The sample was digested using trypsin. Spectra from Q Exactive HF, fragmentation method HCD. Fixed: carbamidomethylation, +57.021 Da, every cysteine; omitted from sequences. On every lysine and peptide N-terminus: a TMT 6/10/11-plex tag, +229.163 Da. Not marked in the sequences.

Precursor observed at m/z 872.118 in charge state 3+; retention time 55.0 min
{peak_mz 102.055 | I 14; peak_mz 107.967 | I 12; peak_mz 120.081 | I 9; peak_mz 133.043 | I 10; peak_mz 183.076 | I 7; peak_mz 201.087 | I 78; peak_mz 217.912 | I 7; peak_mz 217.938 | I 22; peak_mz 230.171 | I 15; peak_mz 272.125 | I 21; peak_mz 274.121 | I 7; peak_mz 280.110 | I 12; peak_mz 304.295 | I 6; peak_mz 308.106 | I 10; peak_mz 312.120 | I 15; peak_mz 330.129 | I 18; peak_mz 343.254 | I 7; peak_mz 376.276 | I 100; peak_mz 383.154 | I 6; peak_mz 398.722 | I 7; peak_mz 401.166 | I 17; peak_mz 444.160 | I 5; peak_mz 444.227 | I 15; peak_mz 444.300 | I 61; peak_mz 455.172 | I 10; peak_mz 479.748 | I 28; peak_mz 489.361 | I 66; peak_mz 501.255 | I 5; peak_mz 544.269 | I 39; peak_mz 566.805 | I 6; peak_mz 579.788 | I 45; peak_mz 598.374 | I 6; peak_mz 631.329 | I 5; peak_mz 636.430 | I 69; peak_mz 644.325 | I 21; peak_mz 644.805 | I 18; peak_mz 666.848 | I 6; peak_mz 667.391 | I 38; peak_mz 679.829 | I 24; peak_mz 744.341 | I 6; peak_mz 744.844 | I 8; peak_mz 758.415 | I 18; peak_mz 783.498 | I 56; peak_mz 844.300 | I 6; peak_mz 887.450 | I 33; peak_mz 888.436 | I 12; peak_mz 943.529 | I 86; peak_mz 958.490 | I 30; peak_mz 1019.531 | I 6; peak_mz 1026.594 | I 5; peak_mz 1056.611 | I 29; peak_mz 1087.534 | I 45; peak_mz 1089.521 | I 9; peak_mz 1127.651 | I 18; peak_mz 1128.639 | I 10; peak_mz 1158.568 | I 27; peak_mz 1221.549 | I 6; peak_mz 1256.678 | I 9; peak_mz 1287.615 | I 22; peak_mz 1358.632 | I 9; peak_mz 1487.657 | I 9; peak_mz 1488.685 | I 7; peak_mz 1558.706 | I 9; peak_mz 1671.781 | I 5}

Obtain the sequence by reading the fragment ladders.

Precursor neutral mass is 2613.332 Da (m/z 872.118, charge state 3+).

With water plus a proton (19.018) as the starting point, the y ladder from the C-terminus reads:
y1 376.276: +357.258 = K(+229.16)
y2 489.361: +113.085 = L/I
y3 636.430: +147.069 = F
y4 783.498: +147.068 = F
y5 943.529: +160.031 = C(+57.02)
y6 1056.611: +113.082 = L/I
y7 1127.651: +71.040 = A
y8 1256.678: +129.027 = E
Difference between MH+ and the last y ion: 1357.66 = a gap, left open

b series | from N-terminus | start H+ (1.007):
b1 343.254: +342.247 = L/I with the terminal +229.16
b2 444.300: +101.046 = T
b4 598.374: +154.074 = a gap that fits G + P (order open)
b5 758.415: +160.041 = C(+57.02)
b6 887.450: +129.035 = E
b7 958.490: +71.040 = A
b8 1087.534: +129.044 = E
b9 1158.568: +71.034 = A
b10 1287.615: +129.047 = E

b 1287.615 plus y 1256.678 differs from the neutral mass plus two protons by 71.05 = A

Together the steps give LT{154.074}CEAEAEAEALCFFLK, with each open stretch written as its mass. I and L are not distinguished.

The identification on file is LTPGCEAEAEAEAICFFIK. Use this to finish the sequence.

154.074: PG, 154.074 by calculation
Its calculated mass is 2613.322 Da, and the precursor gives 2613.332.

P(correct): 99%
Assigned peaks: 376.276 y1, 943.529 y5, 201.087 internal EA, 636.430 y3, 489.361 y2, 444.300 b2, 783.498 y4, 1087.534 b8, 887.450 b6, 958.490 b7, 1056.611 y6, 1158.568 b9, 1287.615 b10, 272.125 internal AEA, 1127.651 y7, 330.129 internal EAE, 758.415 b5, 401.166 internal EAEA, 312.120 internal EAE-H2O, 230.171 tag ion, 102.055 Imm-E, 280.110 internal CF-CO, 308.106 internal CF, 455.172 internal CFF, 133.043 Imm-C(cam), 1558.706 b13, 1256.678 y8, 120.081 Imm-F, 1358.632 b11, 183.076 internal EA-H2O, 343.254 b1, 274.121 internal IC, 598.374 b4